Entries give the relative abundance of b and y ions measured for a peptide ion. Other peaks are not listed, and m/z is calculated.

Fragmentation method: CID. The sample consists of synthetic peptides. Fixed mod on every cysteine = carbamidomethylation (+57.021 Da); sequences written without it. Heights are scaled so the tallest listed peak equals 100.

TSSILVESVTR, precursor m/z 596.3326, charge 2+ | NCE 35
175.1190 4 y1
189.0870 5 b2
276.1666 22 y2
296.1585 6 y5^2+
375.2350 17 y3
389.2031 12 b4
402.2347 4 y7^2+
462.2671 60 y4
502.2871 35 b5
545.8088 4 y10^2+
591.3097 28 y5
601.3555 2 b6
690.3781 100 y6
730.3981 13 b7
803.4622 78 y7
817.4302 6 b8
916.5462 14 y8
1003.5782 21 y9
1017.5463 7 b10